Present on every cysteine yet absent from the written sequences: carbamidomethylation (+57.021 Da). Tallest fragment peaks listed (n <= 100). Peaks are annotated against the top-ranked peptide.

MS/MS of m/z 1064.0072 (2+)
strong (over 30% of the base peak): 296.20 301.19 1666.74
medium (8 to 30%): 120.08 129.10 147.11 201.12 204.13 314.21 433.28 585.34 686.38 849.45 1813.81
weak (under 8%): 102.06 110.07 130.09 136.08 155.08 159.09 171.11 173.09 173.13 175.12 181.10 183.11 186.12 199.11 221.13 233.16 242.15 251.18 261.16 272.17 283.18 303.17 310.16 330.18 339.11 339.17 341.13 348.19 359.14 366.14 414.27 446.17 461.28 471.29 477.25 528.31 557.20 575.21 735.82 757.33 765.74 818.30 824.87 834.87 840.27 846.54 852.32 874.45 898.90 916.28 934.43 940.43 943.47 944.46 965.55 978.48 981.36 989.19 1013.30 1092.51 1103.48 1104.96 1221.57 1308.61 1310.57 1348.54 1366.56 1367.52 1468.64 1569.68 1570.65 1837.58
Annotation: y1 +K 147.11, y2 +G 204.13, y3 +P 301.19, y4 +L 414.27, y5 +G 471.29, y6 +G 528.31, y7 +G 585.34, y8 +T 686.38, y9 +Y 849.45, y10 +E 978.48, y12 +EN 1221.57, y13 +S 1308.61, y14 +C 1468.64, y15 +T 1569.68, y16 +P 1666.74, y17 +F 1813.81, b2 +LS 201.12, b3 +L 314.21, b4 +F 461.28, y1-H2O 129.10, y1-NH3 130.09, y2-H2O 186.12, y3-H2O 283.18, y16-H2O²⁺ 824.87, y17-NH3²⁺ 898.90, b2-H2O 183.11, b3-H2O 296.20, a2 173.13, a4 433.28, int(PG) 155.08, int(GL) 171.11, int(PT-H2O) 181.10, int(PT) 199.11, int(LF-CO) 233.16, int(LF) 261.16, int(SLF-H2O) 330.18, int(PTC-H2O) 341.13, int(SLF) 348.19, int(PTC) 359.14, int(PTCS) 446.17, int(PTCSE) 575.21, imm E 102.06, imm F 120.08, imm Y 136.08
Leading candidate: LSLFPTCSENEYTGGGLPGK, probability 0.99
Modifications: only the fixed ones | Molecular formula: C93H143N23O32S | Calculated mass: 2125.9990 Da | Precursor mass error: +0.4 ppm | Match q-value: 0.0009 | Observed mass: 2126.000 Da | Peptide ends: one end was not made by the enzyme | Residues whose order the peaks leave open: L1-S2, E9-N10

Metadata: Sample origin: Trypanosoma brucei. Protein digestion was performed with trypsin. The mass spectrometer used for acquisition was Q Exactive. Fragments with a clear isotope pattern were recalculated as singly charged ions.